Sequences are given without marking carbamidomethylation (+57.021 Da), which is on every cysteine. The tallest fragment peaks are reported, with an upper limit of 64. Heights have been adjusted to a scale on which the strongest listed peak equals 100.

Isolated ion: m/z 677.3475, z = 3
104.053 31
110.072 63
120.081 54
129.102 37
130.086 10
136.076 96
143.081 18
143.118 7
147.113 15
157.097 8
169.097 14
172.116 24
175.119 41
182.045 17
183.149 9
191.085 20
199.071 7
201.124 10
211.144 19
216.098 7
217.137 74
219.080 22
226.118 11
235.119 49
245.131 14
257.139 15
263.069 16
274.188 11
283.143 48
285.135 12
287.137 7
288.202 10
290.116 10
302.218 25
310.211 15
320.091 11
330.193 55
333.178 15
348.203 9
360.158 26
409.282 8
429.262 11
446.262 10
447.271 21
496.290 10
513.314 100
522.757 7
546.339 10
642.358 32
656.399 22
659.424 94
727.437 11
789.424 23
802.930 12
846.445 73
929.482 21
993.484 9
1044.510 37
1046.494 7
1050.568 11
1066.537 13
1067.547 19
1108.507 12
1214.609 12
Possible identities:
1. YFDPSHEVAEKAPLLADK, probable
Molecular formula: C93H140N22O29 | Mass error: +2.5 ppm | From protein: Nuclear segregation protein (NCU05304, Q7S8Z6) | Residues: 312-329 | Stretches of unproven order: Y1-D3, P4-K11, P13-L14, A16-D17
Labelled peaks: y1 +K (147.113); y3 +AD (333.178); y4 +L (446.262); y6 +PL (656.399); y7 +A (727.437); y15^2 (802.930); y1-H2O (129.102); y1-NH3 (130.086); a2 (283.143); int(FDP) (360.158); imm H (110.072); imm F (120.081); imm Y (136.076)

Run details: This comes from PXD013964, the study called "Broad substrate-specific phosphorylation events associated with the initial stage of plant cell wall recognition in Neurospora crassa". Organism: Neurospora crassa. Experimental condition: strain: FGSC 2489; genotype: wild type; medium: Vogel's salts, pre-grown on 2% sucrose; treatment: glucomannodextrins; dose: 2 mM; time: 2 minute. The proteins were cleaved with trypsin. MS instrument: Q Exactive.